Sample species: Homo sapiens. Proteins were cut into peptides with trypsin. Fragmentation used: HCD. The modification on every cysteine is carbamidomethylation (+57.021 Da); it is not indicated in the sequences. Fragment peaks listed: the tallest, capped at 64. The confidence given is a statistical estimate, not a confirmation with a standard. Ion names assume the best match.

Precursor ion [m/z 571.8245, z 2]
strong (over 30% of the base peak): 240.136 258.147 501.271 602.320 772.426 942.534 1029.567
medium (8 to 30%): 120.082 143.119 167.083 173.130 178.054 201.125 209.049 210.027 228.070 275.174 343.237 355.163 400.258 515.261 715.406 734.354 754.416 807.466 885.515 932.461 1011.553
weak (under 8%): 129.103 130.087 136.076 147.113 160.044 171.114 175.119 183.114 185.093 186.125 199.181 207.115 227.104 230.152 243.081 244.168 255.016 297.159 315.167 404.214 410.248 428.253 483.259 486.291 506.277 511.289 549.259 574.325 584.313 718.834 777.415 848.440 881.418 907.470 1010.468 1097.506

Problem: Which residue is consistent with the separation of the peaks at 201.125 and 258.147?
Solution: Observed 57.022, residue mass 57.021, matched to glycine (G).

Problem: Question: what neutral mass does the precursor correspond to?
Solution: 1141.634 Da, where the mass equals 2 times (m/z − 1.00728).

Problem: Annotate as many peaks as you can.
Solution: 147.113 = y1 +K, 275.174 = y2 +Q, 404.214 = y3 +E, 501.271 = y4 +P, 602.320 = y5 +T, 715.406 = y6 +L, 772.426 = y7 +G, 885.515 = y8 +L, 942.534 = y9 +G, 1029.567 = y10 +S, 201.125 = b2 +IS, 258.147 = b3 +G, 428.253 = b5 +LG, 129.103 = y1-H2O, 130.087 = y1-NH3, 483.259 = y4-H2O, 584.313 = y5-H2O, 754.416 = y7-H2O, 1011.553 = y10-H2O, 506.277 = y10-H2O(2+), 183.114 = b2-H2O, 240.136 = b3-H2O, 410.248 = b5-H2O, 173.130 = a2, 230.152 = a3, 400.258 = a5, 143.119 = int GL-CO, 171.114 = int GL, 227.104 = int PE, 315.167 = int SGLG, 355.163 = int PEQ

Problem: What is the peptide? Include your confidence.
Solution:
  ISGLGLTPEQK, 0.99

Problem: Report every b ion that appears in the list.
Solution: b2, b3 and b5.

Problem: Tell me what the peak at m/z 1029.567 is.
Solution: The peak at m/z 1029.567 comes from y10, that is, the last 10 residues (SGLGLTPEQK), charge 1+.